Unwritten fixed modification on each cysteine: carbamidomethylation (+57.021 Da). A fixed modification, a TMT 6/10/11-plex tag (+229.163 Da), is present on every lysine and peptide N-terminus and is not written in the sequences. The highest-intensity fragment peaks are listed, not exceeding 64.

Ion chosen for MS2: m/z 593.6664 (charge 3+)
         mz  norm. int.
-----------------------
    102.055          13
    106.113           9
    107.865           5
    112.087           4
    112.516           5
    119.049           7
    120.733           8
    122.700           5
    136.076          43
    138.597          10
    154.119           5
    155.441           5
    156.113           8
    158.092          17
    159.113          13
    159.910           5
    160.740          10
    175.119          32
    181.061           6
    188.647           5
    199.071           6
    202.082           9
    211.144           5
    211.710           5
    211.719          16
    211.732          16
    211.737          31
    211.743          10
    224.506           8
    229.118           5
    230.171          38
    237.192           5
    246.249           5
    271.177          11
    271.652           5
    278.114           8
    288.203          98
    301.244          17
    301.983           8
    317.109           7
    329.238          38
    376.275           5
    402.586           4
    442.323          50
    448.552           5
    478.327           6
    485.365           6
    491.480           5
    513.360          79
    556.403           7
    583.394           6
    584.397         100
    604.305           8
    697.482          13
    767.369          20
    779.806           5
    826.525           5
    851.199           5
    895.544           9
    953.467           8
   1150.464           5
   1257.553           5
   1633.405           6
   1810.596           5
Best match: VLAALESVYNSDLR [almost certain]
Modified residues: only the fixed ones; Molecular formula: C76[13C]4H132N19[15N]O25; Precursor error: -0.2 ppm; Intensity explained: 70%; Protein match: HL05936p (Neos, Q7KLX0); Position in protein: 363-376; Taxon: Drosophila melanogaster; Precursor neutral mass: 1777.977 Da
Fragment assignments:
- y1, 175.12
- y2, 288.20
- y5, 604.31
- y6, 767.37
- y8, 953.47
- b1, 329.24
- b2, 442.32
- b3, 513.36
- b4, 584.40
- b5, 697.48
- b6, 826.53
- y1-NH3, 158.09
- y2-NH3, 271.18
- b7-H2O, 895.54
- a1, 301.24
- a3, 485.37
- a4, 556.40
- int. NS, 202.08
- int. DL, 229.12
- int. YN, 278.11
- int. NSD, 317.11
- E immonium, 102.06
- R-NH3 immonium, 112.09
- Y immonium, 136.08
- whole tag, 230.17

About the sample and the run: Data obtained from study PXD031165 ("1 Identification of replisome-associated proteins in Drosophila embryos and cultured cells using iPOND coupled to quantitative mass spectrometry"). The sample was prepared from Drosophila melanogaster. Digested with trypsin. Peptide fragmentation: HCD.